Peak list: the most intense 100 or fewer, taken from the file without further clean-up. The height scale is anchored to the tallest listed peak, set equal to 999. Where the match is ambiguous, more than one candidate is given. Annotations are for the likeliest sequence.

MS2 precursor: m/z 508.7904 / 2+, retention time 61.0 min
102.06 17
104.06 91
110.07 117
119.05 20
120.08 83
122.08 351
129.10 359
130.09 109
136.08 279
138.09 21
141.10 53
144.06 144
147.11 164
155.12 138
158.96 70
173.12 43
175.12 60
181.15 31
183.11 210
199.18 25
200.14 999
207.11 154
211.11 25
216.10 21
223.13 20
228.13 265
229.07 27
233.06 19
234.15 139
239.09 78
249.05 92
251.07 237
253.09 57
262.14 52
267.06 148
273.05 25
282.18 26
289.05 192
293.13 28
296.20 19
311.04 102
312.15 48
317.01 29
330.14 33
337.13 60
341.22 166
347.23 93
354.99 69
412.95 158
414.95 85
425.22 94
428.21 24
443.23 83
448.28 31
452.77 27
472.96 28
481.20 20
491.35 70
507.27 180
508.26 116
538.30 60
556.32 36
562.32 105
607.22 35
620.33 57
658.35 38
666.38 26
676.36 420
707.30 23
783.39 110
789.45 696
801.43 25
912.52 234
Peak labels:
147.11 → y1 +K
234.15 → y2 +S
347.23 → y3 +L
448.28 → y4 +T
562.32 → y5 +N
676.36 → y6 +N
789.45 → y7 +L
228.13 → b2 +NL
341.22 → b3 +L
129.10 → y1-18
130.09 → y1-17
658.35 → y6-18
211.11 → b2-17
200.14 → a2
216.10 → internal NT
330.14 → internal NNT
443.23 → internal LNNT
Shortlist: {"NLLNNTLSK": 0.99}
Modifications: none
Elemental formula: C43H77N13O15
Calculated monoisotopic mass: 1015.5662 Da
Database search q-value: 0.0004
Residues whose order the peaks leave open: N1-L2

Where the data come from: Sample from Paramecium tetraurelia. The study examines the role of the Spt4-Spt5 elongation complex in germline non-coding transcription during meiosis in Paramecium tetraurelia. Cells expressing 3xFLAG-tagged Spt4mB or Spt5m, and control cells, were harvested at the start of the sexual cycle, and anti-FLAG pull-downs were analysed by mass spectrometry to identify interacting proteins. Recorded for this sample: material: whole-cell extract; time: beginning of sexual cycle (meiosis); medium: WGP medium, then starved; extract: anti-FLAG immunoprecipitate. The protein sample was treated with trypsin for digestion. Analysis was carried out on Q Exactive.